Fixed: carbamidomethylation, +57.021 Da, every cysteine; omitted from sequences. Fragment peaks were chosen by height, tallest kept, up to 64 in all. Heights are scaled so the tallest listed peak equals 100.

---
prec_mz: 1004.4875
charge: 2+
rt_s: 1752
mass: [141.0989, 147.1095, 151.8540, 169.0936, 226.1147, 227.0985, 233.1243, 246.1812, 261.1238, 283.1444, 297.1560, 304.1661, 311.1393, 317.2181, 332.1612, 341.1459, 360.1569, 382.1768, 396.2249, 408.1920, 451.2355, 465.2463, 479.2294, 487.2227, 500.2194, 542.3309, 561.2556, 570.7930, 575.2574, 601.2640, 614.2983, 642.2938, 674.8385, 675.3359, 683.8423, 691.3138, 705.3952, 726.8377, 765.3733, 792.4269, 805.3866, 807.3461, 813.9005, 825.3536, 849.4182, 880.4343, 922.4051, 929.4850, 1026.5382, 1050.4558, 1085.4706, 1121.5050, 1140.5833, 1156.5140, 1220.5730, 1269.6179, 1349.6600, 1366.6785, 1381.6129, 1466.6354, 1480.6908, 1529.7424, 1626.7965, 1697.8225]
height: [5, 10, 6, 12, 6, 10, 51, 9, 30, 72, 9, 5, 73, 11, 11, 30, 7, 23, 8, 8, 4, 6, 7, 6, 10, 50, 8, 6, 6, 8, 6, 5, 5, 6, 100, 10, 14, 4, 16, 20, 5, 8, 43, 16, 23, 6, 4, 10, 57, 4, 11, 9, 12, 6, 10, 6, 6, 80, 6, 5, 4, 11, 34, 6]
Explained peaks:
y2	246.18
int PY	261.12
a2	283.14
int PQA	297.16
b2	311.14
y3	317.22
int YAP	332.16
int PEN	341.15
b3	382.18
int PQAV	396.22
a4	451.24
y8++	465.25
b4	479.23
int PYPE	487.22
y5	542.33
y10++	570.79
int PENPH	575.26
int PYPEN	601.26
a5	614.30
b5	642.29
y12-H2O++	674.84
y12-H2O++ M+1	675.34
y12++	683.84
y6	705.40
y13++	765.37
y7	792.43
y14-NH3++	805.39
y14++	813.90
y15++	849.42
y8	929.49
y9	1026.54
y10	1140.58
y11	1269.62
y12-NH3	1349.66
y12	1366.68
b12	1466.64
y13	1529.74
y14	1626.80
y15	1697.82
Candidate: FYAPYPENPHSYPQAVK
Chance of being right: 0.99
PTMs: none
Calculated mass: 2006.9527 Da
Precursor mass error: +3.9 ppm
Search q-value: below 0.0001
Protein match: Vitellogenin B (A0A4Y5R7W2)
Location: 15-31
Neutral mass: 2006.960 Da
Stretches of unproven order: F1-Y2, P13-Q14, V16-K17

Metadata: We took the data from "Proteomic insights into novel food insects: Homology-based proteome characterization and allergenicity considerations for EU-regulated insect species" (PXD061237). The digestion used trypsin. The mass spectrometer was Q Exactive HF.